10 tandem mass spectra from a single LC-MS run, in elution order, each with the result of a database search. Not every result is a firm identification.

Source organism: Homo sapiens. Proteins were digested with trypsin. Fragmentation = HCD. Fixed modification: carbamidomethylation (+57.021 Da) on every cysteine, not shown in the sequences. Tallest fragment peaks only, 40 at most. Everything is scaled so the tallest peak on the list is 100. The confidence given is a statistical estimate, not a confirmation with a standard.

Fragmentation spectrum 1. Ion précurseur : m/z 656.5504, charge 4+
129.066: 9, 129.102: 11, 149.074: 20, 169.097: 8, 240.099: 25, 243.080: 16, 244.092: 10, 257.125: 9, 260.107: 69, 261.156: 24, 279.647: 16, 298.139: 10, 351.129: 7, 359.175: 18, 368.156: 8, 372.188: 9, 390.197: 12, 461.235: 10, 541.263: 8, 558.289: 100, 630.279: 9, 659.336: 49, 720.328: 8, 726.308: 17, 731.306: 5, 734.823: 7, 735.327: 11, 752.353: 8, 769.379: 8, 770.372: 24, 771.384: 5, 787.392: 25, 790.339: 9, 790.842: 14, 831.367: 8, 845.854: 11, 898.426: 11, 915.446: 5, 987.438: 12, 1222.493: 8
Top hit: MQVDQEEPHVEEQQQQTPAENK picked at isotope +1
P(correct): 90%
Competing matches: n/a
PTMs: none | Calculated mass: 2621.1664 Da | Bond coverage: 12 of 21
Peaks accounted for:
129.102: y1-H2O
169.097: PA internal
243.080: b2-NH3
244.092: DQ internal
257.125: QQ internal
260.107: b2
261.156: y2
279.647: y5 2+
298.139: PAE internal
359.175: b3
372.188: y3-H2O
390.197: y3
461.235: y4
541.263: y5-NH3
558.289: y5
659.336: y6
720.328: PHVEEQ internal
726.308: b12 2+
731.306: b6
769.379: y7-H2O
770.372: y7-NH3
787.392: y7
790.339: b13 2+
790.842: b13 2+ 13C
845.854: b14-NH3 2+
898.426: y8-NH3
915.446: y8

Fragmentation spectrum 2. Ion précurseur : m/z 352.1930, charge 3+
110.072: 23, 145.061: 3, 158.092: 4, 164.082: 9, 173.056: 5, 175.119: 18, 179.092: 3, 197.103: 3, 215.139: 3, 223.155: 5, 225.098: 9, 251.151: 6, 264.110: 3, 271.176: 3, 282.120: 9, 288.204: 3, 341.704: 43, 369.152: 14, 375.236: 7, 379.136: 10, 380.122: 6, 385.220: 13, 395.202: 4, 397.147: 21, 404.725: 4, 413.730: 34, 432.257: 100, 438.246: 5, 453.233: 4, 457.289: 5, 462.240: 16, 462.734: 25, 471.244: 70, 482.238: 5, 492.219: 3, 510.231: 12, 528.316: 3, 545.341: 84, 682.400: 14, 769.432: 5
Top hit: LN[Deamidated]GSHLGSLR
P(correct): 99%
Competing matches: n/a
PTMs: deamidation on N2 | Calculated mass: 1053.5567 Da | Bond coverage: 9 of 9
Peaks accounted for:
110.072: imm(H)
145.061: GS internal
158.092: y1-NH3
173.056: N[Deamidated]G internal
175.119: y1
197.103: SH-CO internal
223.155: HL-CO internal
225.098: SH internal
251.151: HL internal
264.110: GSH-H2O internal
271.176: y2-NH3
282.120: GSH internal
288.204: y2
341.704: y6 2+
375.236: y3
385.220: y7 2+
395.202: GSHL internal
397.147: N[Deamidated]GSH internal
404.725: y8-H2O 2+
413.730: y8 2+
432.257: y4
462.240: y9-H2O 2+
462.734: y9-NH3 2+
471.244: y9 2+
482.238: a5
492.219: b5-H2O
510.231: b5
528.316: y5-NH3
545.341: y5
682.400: y6
769.432: y7

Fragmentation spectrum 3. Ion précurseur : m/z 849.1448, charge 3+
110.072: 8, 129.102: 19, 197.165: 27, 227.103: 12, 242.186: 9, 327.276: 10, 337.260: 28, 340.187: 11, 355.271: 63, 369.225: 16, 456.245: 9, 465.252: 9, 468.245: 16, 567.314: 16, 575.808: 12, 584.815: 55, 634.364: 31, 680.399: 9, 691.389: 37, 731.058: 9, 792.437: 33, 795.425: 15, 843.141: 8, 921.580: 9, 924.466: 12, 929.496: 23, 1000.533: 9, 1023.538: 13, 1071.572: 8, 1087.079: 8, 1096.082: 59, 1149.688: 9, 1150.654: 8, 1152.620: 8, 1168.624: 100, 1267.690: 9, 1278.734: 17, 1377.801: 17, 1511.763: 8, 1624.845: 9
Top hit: KLIPQLQ[Deamidated]VLDEVPAAHTGPPAPPR
P(correct): 50%
Competing matches: KLIPQ[Deamidated]LQVLDEVPAAHTGPPAPPR, 45%
The peaks do not settle the modification site.
Peaks accounted for (best match):
110.072: imm(H)
242.186: b2
327.276: a3
337.260: b3-H2O
355.271: b3
369.225: y3
456.245: y9-H2O 2+
465.252: y9 2+
468.245: PQLQ[Deamidated] internal
567.314: PQLQ[Deamidated]V internal
575.808: y12-H2O 2+
584.815: y12 2+
634.364: y6
680.399: b12-H2O 2+
691.389: y7
731.058: y21 3+
792.437: y8
843.141: precursor-H2O 3+
921.580: b8
929.496: y9
1000.533: y10
1071.572: y11
1087.079: y21-H2O 2+
1096.082: y21 2+
1149.688: b10
1152.620: y22 2+
1168.624: y12
1267.690: y13
1278.734: b11
1377.801: b12
1511.763: y15
1624.845: y16

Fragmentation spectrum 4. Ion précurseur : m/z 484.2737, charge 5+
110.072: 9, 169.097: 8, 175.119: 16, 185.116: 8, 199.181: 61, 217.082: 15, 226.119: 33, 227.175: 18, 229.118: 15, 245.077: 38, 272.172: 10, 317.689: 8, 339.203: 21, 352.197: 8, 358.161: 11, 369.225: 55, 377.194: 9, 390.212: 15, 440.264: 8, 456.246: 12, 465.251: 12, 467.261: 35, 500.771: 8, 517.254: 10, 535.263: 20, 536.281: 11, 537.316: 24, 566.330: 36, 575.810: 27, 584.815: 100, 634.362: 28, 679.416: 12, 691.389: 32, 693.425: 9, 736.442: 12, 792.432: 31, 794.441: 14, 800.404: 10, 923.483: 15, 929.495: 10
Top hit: LIPQLQVLDEVPAAHTGPPAPPR picked at isotope +1
P(correct): 90%
Competing matches: n/a
PTMs: none | Calculated mass: 2415.3274 Da | Bond coverage: 13 of 22
Peaks accounted for:
110.072: imm(H)
169.097: PA internal
175.119: y1
185.116: y3 2+
199.181: a2
217.082: DE-CO internal
226.119: PQ internal
227.175: b2
229.118: LD internal
245.077: DE internal
272.172: y2
317.689: y6 2+
339.203: IPQ internal
352.197: y3-NH3
358.161: LDE internal
369.225: y3
377.194: PAAH internal
390.212: y12 3+
440.264: y4
456.246: y9-H2O 2+
465.251: y9 2+
467.261: PQLQ internal
500.771: y10 2+
535.263: PAAHTG internal
537.316: y5
566.330: PQLQV internal
575.810: y12-H2O 2+
584.815: y12 2+
634.362: y6
679.416: PQLQVL internal
691.389: y7
693.425: b6
792.432: y8
929.495: y9

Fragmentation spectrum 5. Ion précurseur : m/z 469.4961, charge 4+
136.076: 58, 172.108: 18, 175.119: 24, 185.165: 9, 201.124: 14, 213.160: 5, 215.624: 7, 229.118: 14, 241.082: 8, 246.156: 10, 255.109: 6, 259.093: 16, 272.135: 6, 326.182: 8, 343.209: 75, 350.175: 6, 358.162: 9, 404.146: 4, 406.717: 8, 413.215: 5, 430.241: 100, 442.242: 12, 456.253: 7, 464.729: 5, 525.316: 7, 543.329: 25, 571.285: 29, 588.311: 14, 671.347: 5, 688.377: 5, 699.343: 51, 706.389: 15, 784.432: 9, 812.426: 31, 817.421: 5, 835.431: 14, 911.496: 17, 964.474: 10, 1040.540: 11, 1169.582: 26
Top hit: DRLGEQLVEEYLSPAR
P(correct): 99%
Competing matches: n/a
PTMs: none | Calculated mass: 1873.9534 Da | Bond coverage: 13 of 15
Peaks accounted for:
136.076: imm(Y)
172.108: y3 2+
175.119: y1
185.165: LV-CO internal
201.124: LS internal
213.160: LV internal
215.624: y4 2+
229.118: VE internal
241.082: EE-H2O internal
246.156: y2
255.109: b2-NH3
259.093: EE internal
272.135: b2
326.182: y3-NH3
343.209: y3
350.175: b6 2+
358.162: VEE internal
406.717: b7 2+
413.215: y4-NH3
430.241: y4
442.242: b4
456.253: b8 2+
525.316: y5-H2O
543.329: y5
571.285: b5
671.347: a6
688.377: y6-H2O
699.343: b6
706.389: y6
784.432: a7
812.426: b7
817.421: y7-H2O
835.431: y7
911.496: b8
964.474: y8
1040.540: b9
1169.582: b10

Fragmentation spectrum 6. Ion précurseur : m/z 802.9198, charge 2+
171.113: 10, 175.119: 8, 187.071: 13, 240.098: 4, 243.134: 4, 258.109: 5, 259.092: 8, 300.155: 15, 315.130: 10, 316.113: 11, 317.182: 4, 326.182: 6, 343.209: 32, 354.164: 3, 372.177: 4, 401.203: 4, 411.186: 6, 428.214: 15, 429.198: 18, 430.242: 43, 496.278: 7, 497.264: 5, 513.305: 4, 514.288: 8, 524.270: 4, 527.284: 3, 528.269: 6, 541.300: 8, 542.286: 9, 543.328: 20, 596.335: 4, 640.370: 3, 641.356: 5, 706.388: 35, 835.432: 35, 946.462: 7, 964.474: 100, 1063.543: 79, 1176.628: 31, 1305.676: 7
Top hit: LGEQLVEEYLSPAR picked at isotope +1
P(correct): 85%
Competing matches: n/a
PTMs: none | Calculated mass: 1602.8253 Da | Bond coverage: 11 of 13
Peaks accounted for:
171.113: b2
175.119: y1
187.071: GE internal
240.098: EQ-H2O internal
258.109: EQ internal
259.092: EE internal
300.155: b3
315.130: GEQ internal
326.182: y3-NH3
343.209: y3
411.186: b4-NH3
428.214: b4
430.242: y4
513.305: a5
524.270: b5-NH3
541.300: b5
543.328: y5
640.370: b6
706.388: y6
835.432: y7
946.462: y8-H2O
964.474: y8
1063.543: y9
1176.628: y10

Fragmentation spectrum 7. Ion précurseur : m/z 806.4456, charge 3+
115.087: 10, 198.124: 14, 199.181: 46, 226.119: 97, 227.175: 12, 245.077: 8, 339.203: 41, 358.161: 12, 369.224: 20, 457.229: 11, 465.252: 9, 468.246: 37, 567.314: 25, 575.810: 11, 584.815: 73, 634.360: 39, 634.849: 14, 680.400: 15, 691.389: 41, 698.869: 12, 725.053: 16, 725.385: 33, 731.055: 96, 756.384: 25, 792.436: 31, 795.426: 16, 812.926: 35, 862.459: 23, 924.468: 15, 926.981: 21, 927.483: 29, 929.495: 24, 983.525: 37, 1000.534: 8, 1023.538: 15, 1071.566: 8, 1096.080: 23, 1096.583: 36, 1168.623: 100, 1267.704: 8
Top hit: LIPQLQ[Deamidated]VLDEVPAAHTGPPAPPR
P(correct): 99%
Competing matches: n/a
PTMs: deamidation on Q6 | Calculated mass: 2416.3114 Da | Bond coverage: 14 of 22
Peaks accounted for:
198.124: PQ-CO internal
199.181: a2
226.119: PQ internal
227.175: b2
245.077: DE internal
339.203: IPQ internal
358.161: LDE internal
369.224: y3
457.229: Q[Deamidated]VLD internal
465.252: y9 2+
468.246: PQLQ[Deamidated] internal
567.314: PQLQ[Deamidated]V internal
575.810: y12-H2O 2+
584.815: y12 2+
680.400: PQLQ[Deamidated]VL internal
691.389: y7
698.869: y14 2+
731.055: y21 3+
756.384: y15 2+
792.436: y8
812.926: y16 2+
862.459: y17 2+
926.981: y18 2+
927.483: y18 2+ 13C
929.495: y9
983.525: y19 2+
1000.534: y10
1071.566: y11
1096.080: y21 2+
1096.583: y21 2+ 13C
1168.623: y12

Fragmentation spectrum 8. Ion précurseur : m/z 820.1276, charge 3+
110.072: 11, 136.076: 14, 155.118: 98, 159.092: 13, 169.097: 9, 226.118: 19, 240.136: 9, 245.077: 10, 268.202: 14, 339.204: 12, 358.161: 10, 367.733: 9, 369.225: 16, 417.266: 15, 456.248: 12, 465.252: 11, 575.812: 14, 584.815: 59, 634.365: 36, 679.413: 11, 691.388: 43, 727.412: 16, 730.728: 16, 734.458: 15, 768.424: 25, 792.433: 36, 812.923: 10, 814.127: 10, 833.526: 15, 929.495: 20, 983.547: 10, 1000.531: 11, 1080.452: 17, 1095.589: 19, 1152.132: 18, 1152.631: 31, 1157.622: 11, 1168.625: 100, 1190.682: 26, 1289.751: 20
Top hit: [Acetyl]-LIPQLQVLDEVPAAHTGPPAPPR
P(correct): 90%
Competing matches: n/a
PTMs: acetylation on the N-terminus | Calculated mass: 2457.3380 Da | Bond coverage: 10 of 22
Peaks accounted for:
110.072: imm(H)
169.097: PA internal
226.118: PQ internal
240.136: PAA internal
245.077: DE internal
339.204: IPQ internal
358.161: LDE internal
369.225: y3
456.248: y9-H2O 2+
465.252: y9 2+
575.812: y12-H2O 2+
584.815: y12 2+
634.365: y6
679.413: PQLQVL internal
691.388: y7
730.728: y21 3+
768.424: y22 3+
792.433: y8
812.923: y16 2+
929.495: y9
1000.531: y10
1095.589: y21 2+
1152.132: y22 2+
1152.631: y22 2+ 13C
1168.625: y12

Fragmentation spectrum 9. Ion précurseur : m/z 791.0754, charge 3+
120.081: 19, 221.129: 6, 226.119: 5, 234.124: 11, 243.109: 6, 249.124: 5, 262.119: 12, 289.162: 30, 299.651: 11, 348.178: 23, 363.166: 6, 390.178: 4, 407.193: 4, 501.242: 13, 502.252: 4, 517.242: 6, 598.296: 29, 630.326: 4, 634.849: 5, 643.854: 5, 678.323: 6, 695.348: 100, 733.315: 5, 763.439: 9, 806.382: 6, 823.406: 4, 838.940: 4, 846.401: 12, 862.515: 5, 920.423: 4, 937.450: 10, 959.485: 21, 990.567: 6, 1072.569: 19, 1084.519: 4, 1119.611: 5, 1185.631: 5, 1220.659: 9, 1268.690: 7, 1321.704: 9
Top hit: LPQYQTDLLLTFNQPPPDNR picked at isotope +1
P(correct): 90%
Competing matches: n/a
PTMs: none | Calculated mass: 2369.2016 Da | Bond coverage: 11 of 19
Peaks accounted for:
120.081: imm(F)
221.129: TF-CO internal
226.119: PQ internal
234.124: FN-CO internal
243.109: NQ internal
249.124: TF internal
262.119: FN internal
289.162: y2
299.651: y5 2+
348.178: y6 2+
363.166: TFN internal
390.178: FNQ internal
407.193: PPPD internal
501.242: y4
517.242: PQYQ internal
598.296: y5
630.326: b5
678.323: y6-NH3
695.348: y6
733.315: PQYQTD internal
806.382: y7-NH3
823.406: y7
846.401: b7
920.423: y8-NH3
937.450: y8
959.485: b8
1072.569: b9
1084.519: y9
1268.690: b11-H2O

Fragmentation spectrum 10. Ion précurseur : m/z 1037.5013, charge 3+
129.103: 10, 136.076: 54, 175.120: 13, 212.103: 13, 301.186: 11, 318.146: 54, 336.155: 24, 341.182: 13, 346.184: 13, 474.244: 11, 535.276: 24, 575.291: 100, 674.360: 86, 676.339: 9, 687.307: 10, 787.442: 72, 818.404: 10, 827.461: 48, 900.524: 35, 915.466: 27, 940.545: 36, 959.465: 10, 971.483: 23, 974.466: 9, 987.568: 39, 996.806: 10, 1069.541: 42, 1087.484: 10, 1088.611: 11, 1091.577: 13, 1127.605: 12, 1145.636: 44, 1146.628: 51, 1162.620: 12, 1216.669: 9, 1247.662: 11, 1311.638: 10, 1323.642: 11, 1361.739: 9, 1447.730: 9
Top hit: ATYIGTSNWSGNYFTETAGTSLLVTQNGR picked at isotope +1
P(correct): 85%
Competing matches: n/a
PTMs: none | Calculated mass: 3108.4789 Da | Bond coverage: 12 of 28
Peaks accounted for:
136.076: imm(Y)
175.120: y1
318.146: b3-H2O
336.155: b3
346.184: y3
474.244: y4
575.291: y5
674.360: y6
676.339: b7-H2O
787.442: y7
900.524: y8
987.568: y9
1088.611: y10
1127.605: y11-H2O
1145.636: y11
1216.669: y12